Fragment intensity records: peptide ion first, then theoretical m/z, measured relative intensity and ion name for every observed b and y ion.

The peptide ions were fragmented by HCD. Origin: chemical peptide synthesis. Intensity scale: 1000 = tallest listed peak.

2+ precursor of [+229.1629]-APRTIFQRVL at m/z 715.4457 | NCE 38
132.10 (30) y1+
231.17 (121) y2+
301.21 (515) b1+
387.27 (61) y3+
458.28 (30) b6++
515.33 (61) y4+
522.31 (121) b7++
554.36 (61) b3+
565.35 (303) y9++
600.36 (1000) b8++
649.90 (273) b9++
662.40 (61) y5+
775.48 (91) y6+
876.53 (121) y7+
915.56 (30) b6+
1043.62 (91) b7+
1129.68 (61) y9+

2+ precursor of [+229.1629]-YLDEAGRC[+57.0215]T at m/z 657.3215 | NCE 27
280.10 (200) y2+
393.23 (230) b1+
506.32 (130) b2+
517.78 (390) b7++
564.26 (330) y5+
597.79 (200) b8++
621.34 (1000) b3+
693.30 (940) y6+
750.39 (480) b4+
808.33 (140) y7+
821.42 (220) b5+
878.45 (130) b6+
921.41 (270) y8+

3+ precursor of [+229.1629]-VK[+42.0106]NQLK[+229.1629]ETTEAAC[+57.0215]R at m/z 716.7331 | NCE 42
175.12 (1000) y1+
307.20 (50) b3++
329.24 (780) b1+
335.15 (140) y2+
371.23 (120) b4++
406.19 (120) y3+
477.22 (670) y4+
499.34 (480) b2+
606.27 (90) y5+
606.40 (160) b6++
613.39 (360) b3+
647.83 (50) y9++
670.92 (110) b7++
704.38 (50) y10++
707.31 (130) y6+
721.44 (60) b8++
741.45 (400) b4+
771.97 (50) b9++
808.36 (240) y7+
836.49 (90) b10++
854.53 (190) b5+
937.40 (100) y8+

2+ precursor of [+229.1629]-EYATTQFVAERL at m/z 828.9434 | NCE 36
288.20 (400) y2+
359.21 (1000) b1+
417.25 (60) y3+
488.28 (140) y4+
522.28 (460) b2+
587.35 (80) y5+
593.31 (430) b3+
694.36 (320) b4+
734.42 (110) y6+
763.40 (270) b11++
795.41 (210) b5+
862.48 (110) y7+
923.47 (610) b6+
963.53 (170) y8+
1064.57 (210) y9+
1070.54 (380) b7+
1135.61 (250) y10+
1169.60 (200) b8+
1240.64 (90) b9+
1298.67 (420) y11+
1369.68 (80) b10+

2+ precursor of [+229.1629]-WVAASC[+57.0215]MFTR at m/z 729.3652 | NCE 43
175.12 (790) y1+
276.17 (180) y2+
416.25 (1000) b1+
423.24 (60) y3+
515.32 (560) b2+
554.28 (110) y4+
586.36 (630) b3+
657.39 (520) b4+
714.31 (90) y5+
744.42 (370) b5+
801.34 (110) y6+
872.38 (220) y7+
904.45 (320) b6+
943.41 (380) y8+
1035.50 (140) b7+
1042.48 (400) y9+

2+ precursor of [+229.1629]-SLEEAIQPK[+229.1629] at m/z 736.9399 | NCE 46
317.20 (590) b1+
376.28 (280) y1+
430.29 (260) b2+
473.33 (610) y2+
559.33 (600) b3+
601.39 (10) y3+
688.37 (1000) b4+
714.47 (10) y4+
759.41 (530) b5+
872.49 (80) b6+
1000.55 (20) b7+

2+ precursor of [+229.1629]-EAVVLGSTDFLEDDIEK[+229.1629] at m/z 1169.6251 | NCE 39
359.21 (370) b1+
376.28 (390) y1+
430.25 (860) b2+
505.32 (270) y2+
529.32 (1000) b3+
618.40 (330) y3+
628.39 (820) b4+
733.43 (220) y4+
741.47 (270) b5+
798.49 (100) b6+
848.46 (140) y5+
885.52 (60) b7+
977.50 (70) y6+
1101.60 (120) b9+
1237.65 (100) y8+
1248.67 (50) b10+
1352.68 (70) y9+
1597.78 (60) y12+

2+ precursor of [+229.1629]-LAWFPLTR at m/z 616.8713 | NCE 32
175.12 (650) y1+
276.17 (50) y2+
343.25 (590) b1+
389.25 (20) y3+
414.29 (450) b2+
486.30 (230) y4+
600.37 (510) b3+
633.37 (200) y5+
747.44 (1000) b4+
819.45 (350) y6+
844.49 (40) b5+
890.49 (700) y7+
957.58 (280) b6+
1058.62 (230) b7+

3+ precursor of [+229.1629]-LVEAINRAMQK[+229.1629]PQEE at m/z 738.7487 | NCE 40
148.06 (160) y1+
343.25 (1000) b1+
442.32 (410) b2+
502.21 (590) y4+
513.32 (140) b7++
571.37 (710) b3+
642.40 (770) b4+
678.39 (110) b10++
755.49 (410) b5+
822.44 (240) y12++
859.47 (190) y5+
869.53 (150) b6+
886.96 (130) y13++
936.50 (190) y14++
987.53 (80) y6+
1118.57 (110) y7+